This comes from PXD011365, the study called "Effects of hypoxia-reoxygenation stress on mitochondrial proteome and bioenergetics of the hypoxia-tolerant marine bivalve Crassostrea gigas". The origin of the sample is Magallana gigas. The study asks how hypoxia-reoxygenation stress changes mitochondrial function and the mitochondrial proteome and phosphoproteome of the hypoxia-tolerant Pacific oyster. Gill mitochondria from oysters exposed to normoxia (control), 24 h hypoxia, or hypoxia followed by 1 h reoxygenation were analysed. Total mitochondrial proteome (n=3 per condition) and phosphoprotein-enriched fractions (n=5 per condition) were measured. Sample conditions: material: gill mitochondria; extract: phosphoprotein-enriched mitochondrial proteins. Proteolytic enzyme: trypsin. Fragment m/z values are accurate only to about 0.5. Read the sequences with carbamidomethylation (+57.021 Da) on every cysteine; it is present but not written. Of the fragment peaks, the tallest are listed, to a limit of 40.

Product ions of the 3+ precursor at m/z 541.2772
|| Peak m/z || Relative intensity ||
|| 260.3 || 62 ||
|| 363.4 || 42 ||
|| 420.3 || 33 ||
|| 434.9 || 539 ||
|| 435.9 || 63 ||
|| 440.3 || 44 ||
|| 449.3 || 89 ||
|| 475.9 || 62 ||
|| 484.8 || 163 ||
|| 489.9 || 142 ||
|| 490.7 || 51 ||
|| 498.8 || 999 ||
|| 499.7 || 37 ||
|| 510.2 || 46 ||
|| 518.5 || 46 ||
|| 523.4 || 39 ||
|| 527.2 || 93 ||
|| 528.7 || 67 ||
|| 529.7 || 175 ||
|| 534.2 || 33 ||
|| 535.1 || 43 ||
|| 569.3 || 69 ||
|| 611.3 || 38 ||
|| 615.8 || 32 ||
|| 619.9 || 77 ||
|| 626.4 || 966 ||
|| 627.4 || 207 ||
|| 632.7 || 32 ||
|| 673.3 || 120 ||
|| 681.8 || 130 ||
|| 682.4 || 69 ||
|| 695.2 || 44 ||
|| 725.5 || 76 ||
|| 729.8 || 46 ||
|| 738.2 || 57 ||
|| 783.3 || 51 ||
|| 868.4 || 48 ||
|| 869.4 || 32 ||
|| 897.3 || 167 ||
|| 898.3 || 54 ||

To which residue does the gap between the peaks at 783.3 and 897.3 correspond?
Observed difference: 114.0. Matching residue: asparagine (N). Residue mass: 114.0.

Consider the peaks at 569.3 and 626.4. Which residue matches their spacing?
Observed 57.1, residue mass 57.0, matched to glycine (G).

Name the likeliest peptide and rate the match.
  HNEETGDNVGPLVLK: almost certain, 99%

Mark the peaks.
- 569.3: y(5)
- 626.4: y(6)
- 725.5: y(7)
- 363.4: y(7) 2+
- 420.3: y(8) 2+
- 510.2: b(4)
- 611.3: b(5)
- 783.3: b(7)
- 897.3: b(8)
- 449.3: b(8) 2+
- 498.8: b(9) 2+
- 527.2: b(10) 2+
- 681.8: b(13) 2+
- 489.9: b(9)-H2O 2+
- 627.4: y(6) isotope
- 898.3: b(8) isotope

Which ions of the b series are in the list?
b4, b5, b7, b8, b9, b10 and b13.

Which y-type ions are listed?
y5, y6, y7 and y8.

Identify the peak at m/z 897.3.
What appears at m/z 897.3 is b(8), namely the first 8 residues (HNEETGDN), charge 1+.